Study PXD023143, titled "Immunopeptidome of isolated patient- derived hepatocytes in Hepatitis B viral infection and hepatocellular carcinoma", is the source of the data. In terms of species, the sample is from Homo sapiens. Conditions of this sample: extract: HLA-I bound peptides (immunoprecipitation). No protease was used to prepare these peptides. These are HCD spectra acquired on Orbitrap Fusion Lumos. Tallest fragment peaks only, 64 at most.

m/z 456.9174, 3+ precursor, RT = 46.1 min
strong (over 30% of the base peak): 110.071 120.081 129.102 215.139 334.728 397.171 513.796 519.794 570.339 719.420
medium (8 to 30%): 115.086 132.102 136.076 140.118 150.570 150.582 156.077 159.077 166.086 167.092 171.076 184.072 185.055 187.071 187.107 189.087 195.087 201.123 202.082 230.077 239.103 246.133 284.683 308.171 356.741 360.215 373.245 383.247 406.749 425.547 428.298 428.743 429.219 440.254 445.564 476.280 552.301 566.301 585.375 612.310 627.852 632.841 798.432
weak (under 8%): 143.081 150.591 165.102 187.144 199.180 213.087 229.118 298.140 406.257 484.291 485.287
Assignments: 166.09 y_1 +F, 719.42 y_6, 360.22 y_6++, 428.74 y_7++ +H, 513.80 y_9++ +LG, 570.34 y_10++ +L, 627.85 y_11++ +D, 230.08 b_2 +ND, 202.08 a_2, 308.17 internal LGH, 110.07 imm(H), 120.08 imm(F)
Candidate sequences:
1. NDLLGHPKTRAF [0.98]
Modified residues: none; Precursor mass error: -0.4 ppm; Explained intensity: 32%; Backbone bonds with an ion: 6 of 11; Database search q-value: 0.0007; Measured neutral mass: 1367.730 Da